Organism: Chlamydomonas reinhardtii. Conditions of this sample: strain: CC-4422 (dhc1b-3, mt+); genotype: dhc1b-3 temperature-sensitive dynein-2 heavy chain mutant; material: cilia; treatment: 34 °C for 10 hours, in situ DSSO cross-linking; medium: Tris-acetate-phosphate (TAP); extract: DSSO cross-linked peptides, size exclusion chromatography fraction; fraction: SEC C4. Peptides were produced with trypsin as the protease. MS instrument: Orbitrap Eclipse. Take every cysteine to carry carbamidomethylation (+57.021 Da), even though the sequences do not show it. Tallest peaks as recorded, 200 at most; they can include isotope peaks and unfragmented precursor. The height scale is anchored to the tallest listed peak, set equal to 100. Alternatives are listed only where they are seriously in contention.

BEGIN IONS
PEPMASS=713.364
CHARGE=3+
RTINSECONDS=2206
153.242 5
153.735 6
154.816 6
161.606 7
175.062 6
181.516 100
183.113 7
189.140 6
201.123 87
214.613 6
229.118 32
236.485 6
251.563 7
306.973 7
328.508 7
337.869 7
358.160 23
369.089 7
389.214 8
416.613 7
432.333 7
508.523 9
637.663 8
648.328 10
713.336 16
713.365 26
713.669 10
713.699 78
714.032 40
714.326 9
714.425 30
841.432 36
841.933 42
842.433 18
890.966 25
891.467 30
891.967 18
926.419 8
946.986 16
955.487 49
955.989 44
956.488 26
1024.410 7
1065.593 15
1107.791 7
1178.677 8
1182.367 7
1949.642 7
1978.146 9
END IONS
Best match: DIEVCNTQIKELYEQKK - 0.90
Molecular formula: C92H152N24O32S; Cleavages seen: 5 of 16; Protein: Uncharacterized protein (CHLRE_04g217914v5, A0A2K3DTF4); Protein's organism: Chlamydomonas reinhardtii; Order taken from the database: D1-I2, C5-Q8, K10-K17
Interpreted peaks: 201.123 [a2], 955.487 [y15++], 955.989 [y15++ isotope], 841.933 [y13++ isotope], 841.432 [y13++], 229.118 [b2], 891.467 [y14++ isotope], 956.488 [y15++ 2nd isotope], 713.365 [parent+++], 890.966 [y14++], 358.160 [b3], 842.433 [y13++ 2nd isotope], 891.967 [y14++ 2nd isotope], 1065.593 [y8], 1178.677 [y9]